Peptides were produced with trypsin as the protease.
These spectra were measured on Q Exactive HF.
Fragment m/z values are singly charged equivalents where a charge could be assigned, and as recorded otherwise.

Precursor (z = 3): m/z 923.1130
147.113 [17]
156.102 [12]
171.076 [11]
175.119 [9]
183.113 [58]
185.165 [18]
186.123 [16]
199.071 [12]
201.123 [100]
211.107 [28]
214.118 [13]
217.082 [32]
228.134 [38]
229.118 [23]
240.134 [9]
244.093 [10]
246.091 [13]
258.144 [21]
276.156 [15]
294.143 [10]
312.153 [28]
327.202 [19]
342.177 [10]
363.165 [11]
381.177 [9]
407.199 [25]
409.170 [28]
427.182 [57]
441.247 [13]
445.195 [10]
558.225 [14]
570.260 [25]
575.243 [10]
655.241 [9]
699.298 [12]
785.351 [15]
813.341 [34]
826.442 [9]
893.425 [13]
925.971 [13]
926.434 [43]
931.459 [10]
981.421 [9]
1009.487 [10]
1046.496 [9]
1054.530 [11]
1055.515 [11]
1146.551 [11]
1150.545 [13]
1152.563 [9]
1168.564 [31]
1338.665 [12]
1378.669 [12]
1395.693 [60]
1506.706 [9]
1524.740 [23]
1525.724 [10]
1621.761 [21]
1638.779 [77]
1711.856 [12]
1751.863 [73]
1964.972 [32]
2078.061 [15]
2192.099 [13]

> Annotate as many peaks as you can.
y1: 147.113
y2: 276.156
y3: 407.199
y4: 570.260
y5: 699.298
y6: 813.341
y7: 926.434
y8: 1054.530
y9: 1168.564
y11: 1338.665
y12: 1395.693
y13: 1524.740
y14: 1638.779
y15: 1751.863
y16^2: 925.971
y17: 1964.972
y18: 2078.061
y19: 2192.099
b2: 229.118
b4: 445.195
y2-H2O: 258.144
y9-H2O: 1150.545
y12-NH3: 1378.669
y14-NH3: 1621.761
b2-H2O: 211.107
b3-H2O: 312.153
b4-H2O: 427.182
b5-H2O: 558.225
b7-H2O: 785.351
a2: 201.123
int. NV-CO: 186.123
int. TD-H2O: 199.071
int. NV: 214.118
int. TD: 217.082
int. NL: 228.134
int. NE: 244.093
int. MN: 246.091
int. LNV: 327.202
int. NLN: 342.177
int. NLNV: 441.247

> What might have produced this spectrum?
1) EVTDMNLNVINEGGINKLNEYMEK | 0.99

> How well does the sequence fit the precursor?
Theoretical m/z 923.1141; mass error -1.2 ppm.

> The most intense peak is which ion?
For m/z 201.123, the assignment is a2: the first 2 residues (EV), charge 1+, minus CO.

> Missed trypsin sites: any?
Missed after K17; count 1.